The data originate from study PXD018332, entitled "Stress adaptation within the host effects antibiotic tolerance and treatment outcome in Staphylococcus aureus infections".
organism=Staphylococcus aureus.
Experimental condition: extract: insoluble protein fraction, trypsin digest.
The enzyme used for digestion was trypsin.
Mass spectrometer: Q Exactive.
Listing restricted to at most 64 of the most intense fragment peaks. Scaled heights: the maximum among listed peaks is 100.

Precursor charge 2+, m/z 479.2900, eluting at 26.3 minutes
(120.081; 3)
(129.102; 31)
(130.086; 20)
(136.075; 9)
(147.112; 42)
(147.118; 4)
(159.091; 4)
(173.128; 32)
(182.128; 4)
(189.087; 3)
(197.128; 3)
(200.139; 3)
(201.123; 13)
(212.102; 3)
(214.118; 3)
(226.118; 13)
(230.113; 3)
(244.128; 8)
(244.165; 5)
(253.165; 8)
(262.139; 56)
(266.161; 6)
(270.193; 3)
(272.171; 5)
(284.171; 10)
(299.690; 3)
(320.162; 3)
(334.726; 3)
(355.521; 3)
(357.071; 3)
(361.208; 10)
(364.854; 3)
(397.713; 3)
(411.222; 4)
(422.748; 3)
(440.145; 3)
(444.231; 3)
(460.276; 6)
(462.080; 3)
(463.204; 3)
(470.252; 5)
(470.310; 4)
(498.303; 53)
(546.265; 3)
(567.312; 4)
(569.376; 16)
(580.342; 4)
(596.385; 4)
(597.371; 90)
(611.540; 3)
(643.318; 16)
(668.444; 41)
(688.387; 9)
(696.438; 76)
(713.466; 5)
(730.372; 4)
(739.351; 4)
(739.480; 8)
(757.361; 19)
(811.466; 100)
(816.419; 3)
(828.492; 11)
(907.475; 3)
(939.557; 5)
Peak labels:
  147.112 y1 +K
  262.139 y2 +D
  361.208 y3 +V
  460.276 y4 +V
  688.387 y6 +VE
  422.748 y7++ +R
  270.193 b2 +LR
  498.303 b4 +VE
  597.371 b5 +V
  696.438 b6 +V
  811.466 b7 +D
  129.102 y1-H2O
  130.086 y1-NH3
  244.128 y2-H2O
  253.165 b2-NH3
  580.342 b5-NH3
  470.310 a4
  569.376 a5
  668.444 a6
Candidate peptides:
1) LRVEVVDK 99%
Theoretical neutral mass: 956.5655 Da; Explained intensity: 69%; Bond coverage: 6 of 7; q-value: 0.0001; Measured neutral mass: 956.565 Da